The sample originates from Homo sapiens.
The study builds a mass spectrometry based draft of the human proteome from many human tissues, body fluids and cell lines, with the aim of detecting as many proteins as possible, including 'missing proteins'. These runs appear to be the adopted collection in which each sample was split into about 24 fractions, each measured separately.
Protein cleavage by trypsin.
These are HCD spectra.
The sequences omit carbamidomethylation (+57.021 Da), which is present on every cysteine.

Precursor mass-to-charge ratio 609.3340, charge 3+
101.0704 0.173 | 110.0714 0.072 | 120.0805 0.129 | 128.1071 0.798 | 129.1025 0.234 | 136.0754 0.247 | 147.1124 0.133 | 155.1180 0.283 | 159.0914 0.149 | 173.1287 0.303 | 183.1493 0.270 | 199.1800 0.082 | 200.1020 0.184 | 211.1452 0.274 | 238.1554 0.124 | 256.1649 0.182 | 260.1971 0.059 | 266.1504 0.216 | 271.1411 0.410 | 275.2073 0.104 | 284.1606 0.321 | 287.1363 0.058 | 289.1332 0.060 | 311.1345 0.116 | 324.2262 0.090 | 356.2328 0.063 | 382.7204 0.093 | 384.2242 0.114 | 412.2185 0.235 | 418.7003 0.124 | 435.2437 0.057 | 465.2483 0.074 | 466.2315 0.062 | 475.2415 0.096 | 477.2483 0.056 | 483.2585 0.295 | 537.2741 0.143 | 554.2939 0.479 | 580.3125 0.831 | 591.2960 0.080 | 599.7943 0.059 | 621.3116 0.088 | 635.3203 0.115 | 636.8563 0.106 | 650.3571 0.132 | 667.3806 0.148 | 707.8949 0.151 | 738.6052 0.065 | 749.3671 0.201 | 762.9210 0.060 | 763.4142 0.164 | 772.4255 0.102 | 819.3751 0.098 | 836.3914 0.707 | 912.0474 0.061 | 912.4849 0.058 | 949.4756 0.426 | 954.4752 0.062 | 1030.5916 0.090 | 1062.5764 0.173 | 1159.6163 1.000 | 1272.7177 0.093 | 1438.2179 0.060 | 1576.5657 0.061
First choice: (ac)-LQQAALPLLSNAECKK
Probability correct: 99%
Modifications: acetylation on the N-terminus
Elemental formula: C79H136N22O25S
Matched intensity: 78%
Cleavages seen: 13 of 15
Neutral mass: 1824.980 Da
Residues the ladder does not order: L1-Q2, A12-E13
Identified fragments: imm. Q = 101.0704; a1 = 128.1071; y1-18 = 129.1025; y1 = 147.1124; int LP-28 = 183.1493; int QA = 200.1020; int LP = 211.1452; a2 = 256.1649; b2-18 = 266.1504; int QAA = 271.1411; y2 = 275.2073; b2 = 284.1606; int CK = 289.1332; int LPL = 324.2262; a3 = 384.2242; b3 = 412.2185; y7^2+ = 418.7003; y3 = 435.2437; b4-18 = 465.2483; b4-17 = 466.2315; y8^2+ = 475.2415; b4 = 483.2585; b5-17 = 537.2741; b5 = 554.2939; y10^2+ = 580.3125; y5 = 635.3203; y11^2+ = 636.8563; b6-17 = 650.3571; b6 = 667.3806; y13^2+ = 707.8949; y6 = 749.3671; y14-18^2+ = 762.9210; y14-17^2+ = 763.4142; y7-17 = 819.3751; y7 = 836.3914; y8 = 949.4756; y9 = 1062.5764; y10 = 1159.6163; y11 = 1272.7177